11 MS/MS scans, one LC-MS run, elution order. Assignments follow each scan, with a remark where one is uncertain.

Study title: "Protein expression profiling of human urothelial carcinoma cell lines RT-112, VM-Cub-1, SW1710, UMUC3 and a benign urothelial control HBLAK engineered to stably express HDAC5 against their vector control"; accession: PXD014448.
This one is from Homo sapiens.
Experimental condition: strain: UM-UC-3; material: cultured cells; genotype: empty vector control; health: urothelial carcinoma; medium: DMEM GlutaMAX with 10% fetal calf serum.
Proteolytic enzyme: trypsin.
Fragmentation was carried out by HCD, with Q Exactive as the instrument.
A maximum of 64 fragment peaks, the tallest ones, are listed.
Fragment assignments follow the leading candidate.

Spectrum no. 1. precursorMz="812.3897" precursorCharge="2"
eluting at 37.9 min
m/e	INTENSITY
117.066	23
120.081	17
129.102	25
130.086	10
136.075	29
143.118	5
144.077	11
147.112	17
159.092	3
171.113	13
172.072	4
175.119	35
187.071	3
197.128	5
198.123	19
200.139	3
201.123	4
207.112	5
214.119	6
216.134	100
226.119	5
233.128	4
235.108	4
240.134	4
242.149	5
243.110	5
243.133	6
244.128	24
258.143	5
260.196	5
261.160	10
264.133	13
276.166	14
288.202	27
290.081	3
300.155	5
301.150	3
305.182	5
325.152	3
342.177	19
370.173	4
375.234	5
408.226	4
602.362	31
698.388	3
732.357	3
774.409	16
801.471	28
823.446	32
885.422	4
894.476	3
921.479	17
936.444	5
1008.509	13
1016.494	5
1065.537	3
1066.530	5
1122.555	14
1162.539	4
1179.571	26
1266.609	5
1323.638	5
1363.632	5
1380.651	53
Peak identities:
* 175.119 = y1 +R
* 276.166 = y2 +T
* 375.234 = y3 +V
* 602.362 = y5 +NL
* 774.409 = y7 +GD
* 921.479 = y8 +F
* 1008.509 = y9 +S
* 1065.537 = y10 +G
* 1122.555 = y11 +G
* 1179.571 = y12 +G
* 1266.609 = y13 +S
* 1323.638 = y14 +G
* 1380.651 = y15 +G
* 244.128 = b2 +(+57.02)-SV
* 301.150 = b3 +G
* 1162.539 = y12-NH3
* 1363.632 = y15-NH3
* 226.119 = b2-H2O
* 117.066 = a1
* 216.134 = a2
* 172.072 = internal-GGG
* 201.123 = internal-VT
* 207.112 = internal-SF-CO
* 214.119 = internal-VGG
* 235.108 = internal-SF
* 120.081 = imm F
Call: (+57.02)-SVGGSGGGSFGDNLVTR (confidence 0.55)

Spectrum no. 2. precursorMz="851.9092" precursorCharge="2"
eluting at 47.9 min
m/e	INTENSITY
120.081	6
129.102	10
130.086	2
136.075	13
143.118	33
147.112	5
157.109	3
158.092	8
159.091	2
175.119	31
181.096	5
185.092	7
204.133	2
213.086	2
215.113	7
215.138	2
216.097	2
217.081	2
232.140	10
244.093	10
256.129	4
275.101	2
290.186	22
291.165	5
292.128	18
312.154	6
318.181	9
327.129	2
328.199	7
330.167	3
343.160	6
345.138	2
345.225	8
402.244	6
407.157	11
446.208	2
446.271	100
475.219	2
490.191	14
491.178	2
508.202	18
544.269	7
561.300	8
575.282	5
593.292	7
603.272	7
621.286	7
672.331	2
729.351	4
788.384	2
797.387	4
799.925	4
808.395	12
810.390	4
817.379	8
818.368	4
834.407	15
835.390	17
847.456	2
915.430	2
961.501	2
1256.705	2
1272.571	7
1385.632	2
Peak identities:
* 147.112 = y1 +K
* 204.133 = y2 +G
* 291.165 = y3 +S
* 729.351 = y7
* 915.430 = y8 +W
* 1272.571 = y11 +NNE
* 1385.632 = y12 +I
* 318.181 = b2 +(+57.02)-IF
* 788.384 = b6
* 129.102 = y1-H2O
* 130.086 = y1-NH3
* 143.118 = a1
* 290.186 = a2
* 120.081 = imm F
* 159.091 = imm W
Call: (+57.02)-IFINNEWHDSVSGK (confidence 0.75)

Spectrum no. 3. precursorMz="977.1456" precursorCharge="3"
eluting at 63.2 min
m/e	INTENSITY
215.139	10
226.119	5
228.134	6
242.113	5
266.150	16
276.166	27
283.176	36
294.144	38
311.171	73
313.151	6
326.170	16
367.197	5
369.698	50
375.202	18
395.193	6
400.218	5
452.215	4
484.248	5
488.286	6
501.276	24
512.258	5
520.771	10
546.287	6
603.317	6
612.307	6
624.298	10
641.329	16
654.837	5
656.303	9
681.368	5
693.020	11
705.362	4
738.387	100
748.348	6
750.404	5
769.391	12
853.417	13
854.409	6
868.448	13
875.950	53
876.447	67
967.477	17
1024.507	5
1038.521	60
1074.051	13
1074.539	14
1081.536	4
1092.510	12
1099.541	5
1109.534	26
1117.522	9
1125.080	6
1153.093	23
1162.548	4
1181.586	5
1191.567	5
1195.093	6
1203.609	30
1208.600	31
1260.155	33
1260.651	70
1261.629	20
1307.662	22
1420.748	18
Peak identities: none made
Call: none found

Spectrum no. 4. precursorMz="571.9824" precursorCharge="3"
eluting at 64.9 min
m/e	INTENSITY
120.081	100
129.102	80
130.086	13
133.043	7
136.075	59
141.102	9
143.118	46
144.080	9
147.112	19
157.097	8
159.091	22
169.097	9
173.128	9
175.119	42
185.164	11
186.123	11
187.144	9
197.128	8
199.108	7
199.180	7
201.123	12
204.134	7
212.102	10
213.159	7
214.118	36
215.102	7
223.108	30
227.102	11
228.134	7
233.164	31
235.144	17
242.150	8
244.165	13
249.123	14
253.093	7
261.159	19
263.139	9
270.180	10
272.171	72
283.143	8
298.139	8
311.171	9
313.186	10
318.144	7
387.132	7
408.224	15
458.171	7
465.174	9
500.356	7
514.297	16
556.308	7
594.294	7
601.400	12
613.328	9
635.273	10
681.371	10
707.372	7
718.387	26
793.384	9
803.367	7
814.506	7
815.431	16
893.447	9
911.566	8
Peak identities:
* 175.119 = y1 +R
* 500.356 = y4 +VLL
* 601.400 = y5 +T
* 814.506 = y7 +NV
* 911.566 = y8 +P
* 635.273 = b5
* 318.144 = b5^2
* 803.367 = b7 +PA
* 143.118 = a1
Call: (+57.02)-IPDHDPAPNVTVLLR (confidence 0.25); else IPDH(+57.02)DPAPNVTVLLR (confidence 0.10)
Positional isomers that this scan does not fully resolve.

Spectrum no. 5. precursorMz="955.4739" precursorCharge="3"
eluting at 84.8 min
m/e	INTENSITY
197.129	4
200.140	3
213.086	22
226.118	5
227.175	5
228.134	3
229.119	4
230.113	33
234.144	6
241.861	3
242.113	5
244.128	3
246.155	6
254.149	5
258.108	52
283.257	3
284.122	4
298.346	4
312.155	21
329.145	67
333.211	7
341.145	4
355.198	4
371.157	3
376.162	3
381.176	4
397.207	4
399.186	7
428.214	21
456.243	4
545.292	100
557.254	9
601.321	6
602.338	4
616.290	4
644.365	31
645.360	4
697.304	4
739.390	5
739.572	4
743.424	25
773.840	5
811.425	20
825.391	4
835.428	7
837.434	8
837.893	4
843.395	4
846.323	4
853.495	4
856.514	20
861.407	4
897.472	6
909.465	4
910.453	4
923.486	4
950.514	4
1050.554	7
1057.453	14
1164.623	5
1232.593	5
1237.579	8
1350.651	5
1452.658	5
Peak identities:
* 234.144 = y2 +SK
* 333.211 = y3 +V
* 545.292 = y5 +PD
* 644.365 = y6 +V
* 743.424 = y7 +V
* 856.514 = y8 +I
* 258.108 = b2 +(+57.02)-AE
* 329.145 = b3 +A
* 428.214 = b4 +V
* 557.254 = b5 +E
* 1350.651 = b26-H2O^2
* 230.113 = a2
* 197.129 = internal-VP
* 213.086 = internal-PD
* 227.175 = internal-LI
* 229.119 = internal-VE
* 244.128 = internal-DK
* 312.155 = internal-VPD
* 399.186 = internal-PDVS
Call: (+57.02)-AEAVESAQAGDKC(+57.02)DFTGTLIVVPDVSK (confidence 0.40)

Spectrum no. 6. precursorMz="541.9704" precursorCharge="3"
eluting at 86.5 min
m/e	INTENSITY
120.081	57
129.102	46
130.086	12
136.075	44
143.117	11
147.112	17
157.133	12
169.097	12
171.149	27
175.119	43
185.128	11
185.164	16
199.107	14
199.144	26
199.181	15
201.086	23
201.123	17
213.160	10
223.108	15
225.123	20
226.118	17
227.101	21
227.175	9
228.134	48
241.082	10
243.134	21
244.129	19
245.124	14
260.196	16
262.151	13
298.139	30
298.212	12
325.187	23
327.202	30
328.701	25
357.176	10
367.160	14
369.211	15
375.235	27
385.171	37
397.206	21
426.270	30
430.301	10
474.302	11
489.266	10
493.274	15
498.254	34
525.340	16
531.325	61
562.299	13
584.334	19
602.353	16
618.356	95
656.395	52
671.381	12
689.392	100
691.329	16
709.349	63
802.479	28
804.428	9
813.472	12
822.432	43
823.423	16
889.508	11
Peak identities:
* 175.119 = y1 +R
* 262.151 = y2 +S
* 375.235 = y3 +L
* 474.302 = y4 +V
* 531.325 = y5 +G
* 618.356 = y6 +S
* 689.392 = y7 +A
* 802.479 = y8 +L
* 226.118 = b2 +(+57.02)-AP
* 325.187 = b3 +V
* 493.274 = b5 +PA
* 709.349 = b7 +SE
* 822.432 = b8 +L
* 245.124 = y2-NH3
* 671.381 = y7-H2O
* 562.299 = b6-H2O
* 804.428 = b8-H2O
* 244.129 = internal-SGV
* 298.212 = internal-LLA
* 385.171 = internal-PASE
* 498.254 = internal-PASEL
Call: (+57.02)-APVPASELLASGVLSR (confidence 0.70)

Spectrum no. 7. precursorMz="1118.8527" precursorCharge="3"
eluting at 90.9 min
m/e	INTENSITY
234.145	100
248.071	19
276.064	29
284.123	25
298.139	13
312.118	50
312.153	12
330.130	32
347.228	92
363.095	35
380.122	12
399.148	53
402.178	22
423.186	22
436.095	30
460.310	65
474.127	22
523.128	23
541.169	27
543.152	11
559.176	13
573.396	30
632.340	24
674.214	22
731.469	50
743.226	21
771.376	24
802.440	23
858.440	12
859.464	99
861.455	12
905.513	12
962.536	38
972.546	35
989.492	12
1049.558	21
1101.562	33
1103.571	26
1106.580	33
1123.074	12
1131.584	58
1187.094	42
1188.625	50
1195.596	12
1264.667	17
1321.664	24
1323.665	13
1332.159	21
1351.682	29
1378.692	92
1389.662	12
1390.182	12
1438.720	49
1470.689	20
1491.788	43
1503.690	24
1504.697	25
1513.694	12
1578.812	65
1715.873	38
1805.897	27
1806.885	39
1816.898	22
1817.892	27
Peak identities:
* 234.145 = y2 +SK
* 347.228 = y3 +I
* 1817.892 = y15
Call: MAADSEPESEVFEITDFTTASEWERFISK picked at isotope +2 (confidence 0.60)

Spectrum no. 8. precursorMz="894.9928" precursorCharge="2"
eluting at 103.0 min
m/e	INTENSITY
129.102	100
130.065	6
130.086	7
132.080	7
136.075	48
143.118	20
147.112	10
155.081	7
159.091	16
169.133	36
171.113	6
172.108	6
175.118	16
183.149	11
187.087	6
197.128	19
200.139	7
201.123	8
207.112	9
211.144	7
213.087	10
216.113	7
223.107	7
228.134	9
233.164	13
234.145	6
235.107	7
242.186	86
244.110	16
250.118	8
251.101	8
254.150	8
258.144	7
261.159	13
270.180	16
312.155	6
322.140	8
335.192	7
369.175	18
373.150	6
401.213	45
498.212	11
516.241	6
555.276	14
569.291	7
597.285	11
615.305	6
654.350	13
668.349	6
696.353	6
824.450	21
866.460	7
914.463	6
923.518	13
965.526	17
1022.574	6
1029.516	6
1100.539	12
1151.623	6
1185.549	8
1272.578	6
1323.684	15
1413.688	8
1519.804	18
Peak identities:
* 147.112 = y1 +K
* 234.145 = y2 +S
* 335.192 = y3 +T
* 555.276 = y5 +GY
* 654.350 = y6 +V
* 824.450 = y8 +GI
* 923.518 = y9 +V
* 1022.574 = y10 +V
* 1151.623 = y11 +E
* 1323.684 = y13 +GD
* 1519.804 = y15 +PV
* 270.180 = b2 +(+57.02)-VL
* 866.460 = b8
* 965.526 = b9 +V
* 130.086 = y1-NH3
* 129.102 = a1
* 242.186 = a2
* 143.118 = internal-GI-CO
* 169.133 = internal-PV-CO
* 171.113 = internal-GI
* 183.149 = internal-LP-CO
* 197.128 = internal-PV
* 211.144 = internal-LP
* 254.150 = internal-PVG
* 322.140 = internal-GYT
* 369.175 = internal-PVGD
* 597.285 = internal-PVGDEV
* 136.075 = imm Y
Call: (+57.02)-VLPVGDEVVGIVGYTSK (confidence 0.70)

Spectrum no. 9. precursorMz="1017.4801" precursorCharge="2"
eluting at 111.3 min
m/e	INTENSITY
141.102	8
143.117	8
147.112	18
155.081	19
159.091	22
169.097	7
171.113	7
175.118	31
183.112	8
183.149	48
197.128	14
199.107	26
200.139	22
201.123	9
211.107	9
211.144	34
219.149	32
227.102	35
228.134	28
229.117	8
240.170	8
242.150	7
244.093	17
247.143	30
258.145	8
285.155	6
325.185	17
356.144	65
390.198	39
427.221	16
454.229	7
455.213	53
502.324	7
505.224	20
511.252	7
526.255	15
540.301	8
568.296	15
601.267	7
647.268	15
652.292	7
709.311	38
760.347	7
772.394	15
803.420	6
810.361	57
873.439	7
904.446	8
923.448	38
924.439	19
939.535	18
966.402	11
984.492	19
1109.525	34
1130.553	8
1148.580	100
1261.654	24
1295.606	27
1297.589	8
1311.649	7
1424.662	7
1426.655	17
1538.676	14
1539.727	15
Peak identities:
* 147.112 = y1 +K
* 390.198 = y4 +GGE
* 505.224 = y5 +D
* 652.292 = y6 +F
* 709.311 = y7 +G
* 810.361 = y8 +T
* 923.448 = y9 +I
* 1109.525 = y10 +W
* 1295.606 = y11 +W
* 1424.662 = y12 +E
* 1538.676 = y13 +N
* 228.134 = b2 +NL
* 285.155 = b3 +G
* 258.145 = y2-H2O
* 211.107 = b2-NH3
* 200.139 = a2
* 244.093 = internal-GGE
* 325.185 = internal-PIN
* 454.229 = internal-PINE
* 159.091 = imm W
Call: NLGPINEWWITGFDGGEK picked at isotope +1 (confidence 0.50); else NLGPIN(+0.98)EWWITGFDGGEK (confidence 0.20); else N(+0.98)LGPINEWWITGFDGGEK (confidence 0.05)

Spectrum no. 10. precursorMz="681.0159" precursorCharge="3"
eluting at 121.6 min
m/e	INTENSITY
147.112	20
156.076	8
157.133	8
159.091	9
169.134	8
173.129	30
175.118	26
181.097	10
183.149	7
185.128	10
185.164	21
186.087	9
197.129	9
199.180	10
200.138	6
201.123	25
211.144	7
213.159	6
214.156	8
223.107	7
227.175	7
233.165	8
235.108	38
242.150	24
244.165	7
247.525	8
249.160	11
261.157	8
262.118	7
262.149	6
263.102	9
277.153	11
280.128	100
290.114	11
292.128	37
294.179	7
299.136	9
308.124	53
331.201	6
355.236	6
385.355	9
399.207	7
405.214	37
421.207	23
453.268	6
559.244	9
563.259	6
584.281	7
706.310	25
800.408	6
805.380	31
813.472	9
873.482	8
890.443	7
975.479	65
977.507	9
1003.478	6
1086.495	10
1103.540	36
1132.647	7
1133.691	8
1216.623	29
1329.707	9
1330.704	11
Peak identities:
* 175.118 = y1 +R
* 262.149 = y2 +S
* 399.207 = y3 +H
* 559.244 = y4 +C(+57.02)
* 280.128 = y4^2
* 706.310 = y5 +F
* 805.380 = y6 +V
* 975.479 = y8 +GI
* 1103.540 = y9 +Q
* 1216.623 = y10 +L
* 1329.707 = y11 +I
* 308.124 = b2 +(+57.02)-SY
* 421.207 = b3 +L
* 584.281 = b4 +Y
* 890.443 = b14^2
* 1086.495 = y9-NH3
* 290.114 = b2-H2O
* 185.164 = internal-IV-CO
* 186.087 = internal-QG
* 199.180 = internal-IL-CO
* 213.159 = internal-IV
* 214.156 = internal-QI-CO
* 227.175 = internal-IL
* 242.150 = internal-QI
* 249.160 = internal-YL-CO
* 277.153 = internal-YL
* 292.128 = internal-YQ
* 355.236 = internal-QIL
* 405.214 = internal-LYQ
* 1330.704 = y11 isotope
Call: (+57.02)-SYLYQILQGIVFC(+57.02)HSR (confidence 0.70)

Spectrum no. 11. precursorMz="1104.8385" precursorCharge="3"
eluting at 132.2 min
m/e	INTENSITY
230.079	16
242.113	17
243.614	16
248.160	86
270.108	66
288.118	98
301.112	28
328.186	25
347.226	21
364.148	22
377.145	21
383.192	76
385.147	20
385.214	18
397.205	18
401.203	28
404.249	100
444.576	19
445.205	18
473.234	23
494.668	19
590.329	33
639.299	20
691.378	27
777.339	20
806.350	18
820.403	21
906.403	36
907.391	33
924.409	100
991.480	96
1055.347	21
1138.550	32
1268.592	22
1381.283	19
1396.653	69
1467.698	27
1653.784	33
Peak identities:
* 248.160 = y2 +TK
Call: M(+15.99)PSQMEHAMETMMFTFHKFAGDKGYLTK picked at isotope +2 (confidence 0.10); else MPSQM(+15.99)EHAMETMMFTFHKFAGDKGYLTK picked at isotope +2 (confidence 0.10); else MPSQMEHAM(+15.99)ETMMFTFHKFAGDKGYLTK picked at isotope +2 (confidence 0.10); else MPSQMEHAMETMM(+15.99)FTFHKFAGDKGYLTK picked at isotope +2 (confidence 0.05)
Positional isomers that this scan does not fully resolve.